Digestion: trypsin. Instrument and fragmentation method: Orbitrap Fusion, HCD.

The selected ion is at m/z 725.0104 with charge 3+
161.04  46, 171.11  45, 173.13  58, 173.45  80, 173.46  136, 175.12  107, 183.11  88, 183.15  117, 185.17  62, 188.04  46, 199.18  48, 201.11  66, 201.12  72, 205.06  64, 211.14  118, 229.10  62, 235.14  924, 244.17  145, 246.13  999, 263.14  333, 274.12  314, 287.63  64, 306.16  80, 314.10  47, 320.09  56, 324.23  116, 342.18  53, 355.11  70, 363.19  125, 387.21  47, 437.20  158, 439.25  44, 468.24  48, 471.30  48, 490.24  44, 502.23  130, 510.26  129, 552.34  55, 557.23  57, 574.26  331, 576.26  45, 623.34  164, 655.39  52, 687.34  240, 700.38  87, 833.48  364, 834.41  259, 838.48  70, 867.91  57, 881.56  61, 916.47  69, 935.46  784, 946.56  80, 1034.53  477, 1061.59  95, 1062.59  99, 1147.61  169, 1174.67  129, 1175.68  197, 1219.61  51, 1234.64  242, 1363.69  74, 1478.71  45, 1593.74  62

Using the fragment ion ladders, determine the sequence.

Converting the precursor at m/z 725.0104 (3+) to neutral mass gives 2172.009 Da.

y series read C-terminus first; origin at water plus a proton (19.018):
y1 175.12: +156.10 = R
y2 306.16: +131.04 = M
y3 437.20: +131.04 = M
y4 574.26: +137.06 = H
y5 687.34: +113.08 = L/I
y6 834.41: +147.07 = F
y7 935.46: +101.05 = T
y8 1034.53: +99.07 = V
y9 1147.61: +113.08 = L/I
y10 1234.64: +87.03 = S
y11 1363.69: +129.05 = E
y12 1478.71: +115.02 = D
y13 1593.74: +115.03 = D
From the final y ion to the whole peptide (MH+): 579.28 = residues left unassigned

The steps fix <579.28>DDESLVTFLHMMR, where a mass stands for residues that they leave open. Read L as L or I.

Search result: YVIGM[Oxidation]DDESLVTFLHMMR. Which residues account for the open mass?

The gap of 579.28 is YVIGM[Oxidation], calculated 579.273.
The peptide's calculated mass is 2172.005 Da.

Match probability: 0.99
Fragment annotation:
ion	m/z
y1	175.12
y2	306.16
y3	437.20
y4	574.26
y4^2	287.63
y5	687.34
y6	834.41
y7	935.46
y7^2	468.24
y8	1034.53
y9	1147.61
y10	1234.64
y11	1363.69
y12	1478.71
y13	1593.74
b2	263.14
y4-NH3	557.23
a2	235.14
int IG	171.11
int SL-CO	173.13
int SL-H2O	183.11
int SL	201.12
int GM[Oxidation]	205.06
int GM[Oxidation]D	320.09
Looks chimeric with: DRFAPIFSVADLGIVGDLHK, charge 3, m/z 724.06; its peaks: b4 490.24, b6 700.38, y8 838.48, b11 1219.61